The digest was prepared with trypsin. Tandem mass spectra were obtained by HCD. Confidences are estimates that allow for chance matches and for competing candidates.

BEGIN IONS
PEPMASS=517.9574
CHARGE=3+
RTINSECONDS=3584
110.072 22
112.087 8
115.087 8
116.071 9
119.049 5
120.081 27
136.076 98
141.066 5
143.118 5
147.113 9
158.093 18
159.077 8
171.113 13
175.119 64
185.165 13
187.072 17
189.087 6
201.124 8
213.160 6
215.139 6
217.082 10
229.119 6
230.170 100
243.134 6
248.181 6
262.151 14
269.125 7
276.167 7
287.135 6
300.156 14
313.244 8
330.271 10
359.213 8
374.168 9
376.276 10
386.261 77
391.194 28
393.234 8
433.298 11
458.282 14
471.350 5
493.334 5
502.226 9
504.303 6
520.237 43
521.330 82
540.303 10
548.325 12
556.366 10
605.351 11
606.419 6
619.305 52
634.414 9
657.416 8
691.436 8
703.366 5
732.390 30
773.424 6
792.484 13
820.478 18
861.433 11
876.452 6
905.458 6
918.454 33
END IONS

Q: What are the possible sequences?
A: {"YK(tmt)IGELVESER": "99%"}

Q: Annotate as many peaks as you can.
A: 175.119 -> y1 | 391.194 -> y3 | 520.237 -> y4 | 619.305 -> y5 | 732.390 -> y6 | 861.433 -> y7 | 918.454 -> y8 | 521.330 -> b2 | 634.414 -> b3 | 691.436 -> b4 | 820.478 -> b5 | 158.093 -> y1-17 | 287.135 -> y2-17 | 374.168 -> y3-17 | 502.226 -> y4-18 | 504.303 -> b2-17 | 458.282 -> b6-18(2+) | 493.334 -> a2 | 606.419 -> a3 | 792.484 -> a5 | 143.118 -> int(IG-28) | 159.077 -> int(GE-28) | 171.113 -> int(IG) | 185.165 -> int(LV-28) | 187.072 -> int(GE) | 189.087 -> int(ES-28) | 201.124 -> int(VE-28) | 213.160 -> int(LV) | 215.139 -> int(EL-28) | 217.082 -> int(ES) | 229.119 -> int(VE) | 243.134 -> int(EL) | 300.156 -> int(IGE) | 471.350 -> int(K(tmt)I) | 657.416 -> int(K(tmt)IGE) | 112.087 -> immonium R-17 | 136.076 -> immonium Y | 230.170 -> intact tag

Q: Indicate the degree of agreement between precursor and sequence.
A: The error is -0.2 ppm relative to the theoretical m/z of 517.9575.

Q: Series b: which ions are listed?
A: b2, b3, b4 and b5.